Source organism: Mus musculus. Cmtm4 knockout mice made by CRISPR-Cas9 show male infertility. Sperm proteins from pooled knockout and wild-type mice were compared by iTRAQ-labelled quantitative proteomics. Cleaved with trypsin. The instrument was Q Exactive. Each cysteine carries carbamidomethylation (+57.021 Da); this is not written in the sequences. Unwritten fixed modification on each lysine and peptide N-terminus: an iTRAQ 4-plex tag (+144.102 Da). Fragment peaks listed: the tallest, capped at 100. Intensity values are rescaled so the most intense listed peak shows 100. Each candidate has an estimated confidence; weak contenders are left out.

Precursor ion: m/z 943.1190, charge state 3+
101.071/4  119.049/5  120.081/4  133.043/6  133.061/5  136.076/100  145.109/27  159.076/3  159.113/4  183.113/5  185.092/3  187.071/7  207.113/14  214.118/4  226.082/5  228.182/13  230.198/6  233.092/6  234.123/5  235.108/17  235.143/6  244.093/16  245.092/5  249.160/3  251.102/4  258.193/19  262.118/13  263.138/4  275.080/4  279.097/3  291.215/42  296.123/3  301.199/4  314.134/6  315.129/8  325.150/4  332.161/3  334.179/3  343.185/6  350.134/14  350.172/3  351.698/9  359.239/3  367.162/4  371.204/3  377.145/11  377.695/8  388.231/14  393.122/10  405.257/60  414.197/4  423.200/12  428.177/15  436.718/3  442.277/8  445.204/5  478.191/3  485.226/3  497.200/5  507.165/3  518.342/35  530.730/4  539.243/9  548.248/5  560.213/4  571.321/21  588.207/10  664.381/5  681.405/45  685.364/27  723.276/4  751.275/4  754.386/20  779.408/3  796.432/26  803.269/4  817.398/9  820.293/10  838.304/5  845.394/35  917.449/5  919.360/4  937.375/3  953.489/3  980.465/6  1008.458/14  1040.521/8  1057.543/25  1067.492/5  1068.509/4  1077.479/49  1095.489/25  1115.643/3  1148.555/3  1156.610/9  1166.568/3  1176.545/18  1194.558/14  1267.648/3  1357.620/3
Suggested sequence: IPSENCYSVYADQVNFDYLNK - 99%
Modifications: only the fixed ones
Molecular formula: C121[13C]6H187N29[15N]2O40S
Calculated monoisotopic mass: 2826.3414 Da
Explained intensity: 80%
Bonds covered: 16 of 20
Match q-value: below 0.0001
Precursor neutral mass: 2826.335 Da
Order not shown by the fragments: P2-S3, A11-Q13, N15-F16
Identified fragments:
136.076 immonium Y
405.257 y2
1077.479 b8-H2O
681.405 y4
291.215 y1
845.394 b6
518.342 y3
145.109 tag ion
685.364 b5
796.432 y5
1095.489 b8
1057.543 y7
571.321 b4
258.193 b1
1176.545 b9-H2O
235.108 int. YA
244.093 int. EN
428.177 int. PSEN
388.231 y2-NH3
207.113 int. YA-CO
1194.558 b9
350.134 int. YAD
1008.458 b7
262.118 int. NF
377.145 int. NFD
588.207 int. PSENC
1156.610 y8
817.398 y12++
315.129 int. ADQ
1040.521 y7-NH3
442.277 b3
187.071 int. AD
133.043 immonium C(cam)
230.198 a1
980.465 a7
314.134 int. PSE
233.092 int. YS-H2O
235.143 int. VY-CO
234.123 int. NF-CO
664.381 y4-NH3
226.082 int. EN-H2O
1067.492 a8
214.118 int. VN
120.081 immonium F
275.080 int. NC
414.197 int. ADQV
251.102 int. YS
101.071 immonium Q
263.138 int. VY
751.275 int. PSENCY
1267.648 y9-NH3
350.172 int. YSV
185.092 int. PS
334.179 int. VYA
779.408 y5-NH3
159.076 int. AD-CO
478.191 int. YADQ
1357.620 b10
296.123 int. PSE-H2O
1166.568 a9
279.097 int. DY
332.161 int. YSV-H2O